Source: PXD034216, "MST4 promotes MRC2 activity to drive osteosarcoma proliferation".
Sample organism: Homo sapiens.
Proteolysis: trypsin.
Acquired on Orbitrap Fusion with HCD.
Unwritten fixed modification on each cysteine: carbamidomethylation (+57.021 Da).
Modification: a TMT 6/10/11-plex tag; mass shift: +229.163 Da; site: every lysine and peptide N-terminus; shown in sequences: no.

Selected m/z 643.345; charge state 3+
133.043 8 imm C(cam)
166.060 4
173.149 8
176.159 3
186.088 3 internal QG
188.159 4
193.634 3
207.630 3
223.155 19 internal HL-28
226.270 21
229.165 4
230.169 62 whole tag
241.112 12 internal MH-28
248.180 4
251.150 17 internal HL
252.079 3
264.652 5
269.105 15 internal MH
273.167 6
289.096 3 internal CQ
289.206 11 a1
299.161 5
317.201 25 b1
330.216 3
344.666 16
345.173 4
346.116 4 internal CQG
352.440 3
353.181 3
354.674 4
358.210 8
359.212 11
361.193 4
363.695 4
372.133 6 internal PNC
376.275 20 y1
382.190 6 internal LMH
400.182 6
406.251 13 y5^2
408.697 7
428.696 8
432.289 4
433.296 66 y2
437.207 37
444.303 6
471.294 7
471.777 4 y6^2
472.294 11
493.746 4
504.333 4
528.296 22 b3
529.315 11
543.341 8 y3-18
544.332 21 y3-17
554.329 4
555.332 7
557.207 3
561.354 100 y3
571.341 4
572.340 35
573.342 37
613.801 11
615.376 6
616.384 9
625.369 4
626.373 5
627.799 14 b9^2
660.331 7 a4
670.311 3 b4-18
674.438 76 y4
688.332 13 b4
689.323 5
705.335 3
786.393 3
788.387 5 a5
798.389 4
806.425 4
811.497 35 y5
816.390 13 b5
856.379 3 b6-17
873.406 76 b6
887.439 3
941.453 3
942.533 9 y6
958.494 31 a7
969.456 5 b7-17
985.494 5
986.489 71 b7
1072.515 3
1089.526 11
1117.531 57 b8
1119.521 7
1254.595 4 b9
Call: SPNCQGLMHLQGK, very high
Theoretical neutral mass: 1927.0174 Da; Explained intensity: 68%; Bonds covered: 11 of 12; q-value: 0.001; From protein: WD repeat-containing protein 82 (WDR82, Q6UXN9); Position in protein: 138-150; Neutral mass: 1927.013 Da; Stretches of unproven order: P2-N3